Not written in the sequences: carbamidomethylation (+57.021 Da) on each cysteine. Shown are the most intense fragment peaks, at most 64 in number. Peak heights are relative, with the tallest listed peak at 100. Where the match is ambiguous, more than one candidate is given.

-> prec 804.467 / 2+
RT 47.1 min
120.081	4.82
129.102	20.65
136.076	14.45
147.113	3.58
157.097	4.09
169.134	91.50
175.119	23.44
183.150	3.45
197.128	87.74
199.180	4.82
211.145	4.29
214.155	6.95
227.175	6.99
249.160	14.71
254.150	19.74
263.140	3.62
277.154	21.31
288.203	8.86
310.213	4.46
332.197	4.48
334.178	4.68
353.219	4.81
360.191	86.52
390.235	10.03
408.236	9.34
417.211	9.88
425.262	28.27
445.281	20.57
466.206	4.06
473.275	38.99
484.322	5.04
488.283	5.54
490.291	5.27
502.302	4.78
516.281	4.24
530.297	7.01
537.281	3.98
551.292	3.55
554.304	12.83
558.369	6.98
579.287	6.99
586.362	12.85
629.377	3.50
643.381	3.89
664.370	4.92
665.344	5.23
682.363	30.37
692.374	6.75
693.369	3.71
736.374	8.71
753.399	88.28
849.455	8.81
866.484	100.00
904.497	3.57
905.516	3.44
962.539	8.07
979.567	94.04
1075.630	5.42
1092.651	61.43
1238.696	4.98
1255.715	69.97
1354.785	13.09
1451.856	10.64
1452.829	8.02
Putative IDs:
- GVPVYLLLAQEHLR | firm
Modified residues: none
Elemental formula: C75H122N20O19
Cleavages seen: 12 of 13
Measured neutral mass: 1606.919 Da
Order taken from the database: G1-V2
Assigned peaks:
175.119: y1
288.203: y2
425.262: y3
554.304: y4
682.363: y5
753.399: y6
866.484: y7
979.567: y8
490.291: y8++
1092.651: y9
1255.715: y10
1354.785: y11
157.097: b2
254.150: b3
353.219: b4
516.281: b5
408.236: y3-NH3
537.281: y4-NH3
736.374: y6-NH3
849.455: y7-NH3
962.539: y8-NH3
1075.630: y9-NH3
1238.696: y10-NH3
129.102: a2
488.283: a5
169.134: internal VP-CO
197.128: internal VP
199.180: internal LL-CO
227.175: internal LL
249.160: internal YL-CO
263.140: internal VY
277.154: internal YL
360.191: internal PVY
390.235: internal YLL
466.206: internal AQEH
473.275: internal PVYL
586.362: internal PVYLL
136.076: Y immonium

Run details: The sample: run type: standard. Fragmented using HCD. Source: synthetic peptides.